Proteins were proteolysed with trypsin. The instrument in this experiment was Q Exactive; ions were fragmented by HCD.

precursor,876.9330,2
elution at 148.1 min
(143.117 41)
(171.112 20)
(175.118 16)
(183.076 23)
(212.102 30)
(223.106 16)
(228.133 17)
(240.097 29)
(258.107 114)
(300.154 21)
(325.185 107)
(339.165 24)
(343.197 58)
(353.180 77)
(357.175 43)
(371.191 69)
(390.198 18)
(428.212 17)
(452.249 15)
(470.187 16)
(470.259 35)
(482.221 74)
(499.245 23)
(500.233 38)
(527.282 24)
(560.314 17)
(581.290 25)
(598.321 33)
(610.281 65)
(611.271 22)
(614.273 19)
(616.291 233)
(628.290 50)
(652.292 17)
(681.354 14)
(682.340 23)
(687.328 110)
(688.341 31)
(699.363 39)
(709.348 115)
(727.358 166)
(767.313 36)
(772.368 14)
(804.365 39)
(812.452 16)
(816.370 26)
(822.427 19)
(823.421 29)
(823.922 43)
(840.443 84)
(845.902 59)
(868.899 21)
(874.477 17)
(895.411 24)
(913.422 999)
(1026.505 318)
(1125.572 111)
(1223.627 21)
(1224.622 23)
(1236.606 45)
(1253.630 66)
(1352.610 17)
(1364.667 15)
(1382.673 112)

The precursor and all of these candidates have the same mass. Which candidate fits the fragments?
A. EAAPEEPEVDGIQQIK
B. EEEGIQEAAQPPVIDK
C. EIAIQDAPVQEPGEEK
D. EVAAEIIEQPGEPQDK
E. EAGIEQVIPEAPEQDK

Option E. Count the b and y ions that match: 0 for A, 1 for B, 1 for C, 8 for D and 15 for E.

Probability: 99%
Fragment matches:
143.117: GI-CO internal
171.112: GI internal
183.076: b2-H2O
228.133: QV internal
240.097: b3-H2O
258.107: b3
300.154: GIE internal
339.165: EQV-H2O internal
343.197: a4
353.180: b4-H2O
357.175: EQV internal
371.191: b4
390.198: y3
428.212: GIEQ internal
470.187: PEQD internal
470.259: IEQV internal
482.221: b5-H2O
500.233: b5
610.281: b6-H2O
616.291: y5
628.290: b6
652.292: PEAPEQ internal
687.328: y6
699.363: a7
709.348: b7-H2O
727.358: b7
812.452: a8
816.370: y7
822.427: b8-H2O
823.421: b8-NH3
840.443: b8
895.411: y8-H2O
913.422: y8
1026.505: y9
1125.572: y10
1236.606: y11-NH3
1253.630: y11
1364.667: y12-H2O
1382.673: y12